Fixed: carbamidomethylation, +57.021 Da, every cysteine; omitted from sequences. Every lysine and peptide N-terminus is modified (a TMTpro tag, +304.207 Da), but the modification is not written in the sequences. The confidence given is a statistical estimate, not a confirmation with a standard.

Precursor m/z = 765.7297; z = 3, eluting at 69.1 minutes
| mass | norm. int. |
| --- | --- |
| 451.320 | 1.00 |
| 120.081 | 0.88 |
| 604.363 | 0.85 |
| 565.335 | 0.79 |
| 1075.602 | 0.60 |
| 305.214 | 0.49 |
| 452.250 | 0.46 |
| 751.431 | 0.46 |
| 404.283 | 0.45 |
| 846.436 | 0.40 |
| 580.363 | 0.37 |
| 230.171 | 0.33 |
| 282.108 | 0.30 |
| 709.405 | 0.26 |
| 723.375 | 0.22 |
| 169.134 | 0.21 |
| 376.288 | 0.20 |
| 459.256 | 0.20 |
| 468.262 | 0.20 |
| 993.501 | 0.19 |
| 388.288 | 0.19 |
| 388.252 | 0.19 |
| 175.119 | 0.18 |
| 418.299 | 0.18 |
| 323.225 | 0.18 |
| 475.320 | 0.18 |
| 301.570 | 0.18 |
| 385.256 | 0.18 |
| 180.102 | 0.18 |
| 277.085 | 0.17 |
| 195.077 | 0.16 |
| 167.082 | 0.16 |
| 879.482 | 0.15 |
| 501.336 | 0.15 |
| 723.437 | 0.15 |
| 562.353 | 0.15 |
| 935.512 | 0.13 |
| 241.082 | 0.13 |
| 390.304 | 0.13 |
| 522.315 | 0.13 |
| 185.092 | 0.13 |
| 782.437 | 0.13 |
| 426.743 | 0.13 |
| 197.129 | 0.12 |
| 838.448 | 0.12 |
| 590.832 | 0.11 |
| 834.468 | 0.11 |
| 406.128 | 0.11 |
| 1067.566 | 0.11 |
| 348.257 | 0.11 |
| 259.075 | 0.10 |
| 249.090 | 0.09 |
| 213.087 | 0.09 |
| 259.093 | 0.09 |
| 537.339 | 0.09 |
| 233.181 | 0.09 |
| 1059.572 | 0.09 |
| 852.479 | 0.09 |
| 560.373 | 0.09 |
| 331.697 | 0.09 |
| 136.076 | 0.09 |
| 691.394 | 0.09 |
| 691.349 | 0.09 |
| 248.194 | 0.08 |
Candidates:
1) VAEFTTNLM(+15.99)EEEEK as its M+1 isotope, probability 90%
Monoisotopic mass: 2293.1645 Da
Cleavages seen: 10 of 13
Precursor neutral mass: 2294.167 Da (M+1 peak)
Order not fixed by the main ion series: T6-N7, L8-E10
Matched peaks:
120.081  imm(F)
305.214  intact tag
376.288  a1
404.283  b1
406.128  internal M(+15.99)EE
451.320  y1
475.320  b2
562.353  y2-H2O
580.363  y2
604.363  b3
691.394  y3-H2O
709.405  y3
723.437  a4
751.431  b4
834.468  b5-H2O
838.448  y4
852.479  b5
935.512  b6-H2O
1067.566  b7

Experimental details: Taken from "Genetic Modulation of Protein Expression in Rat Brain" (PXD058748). Material from Rattus norvegicus was analysed. Experimental condition: material: whole brain. Proteins were digested with trypsin. MS2 spectra: HCD, acquired on Orbitrap Fusion.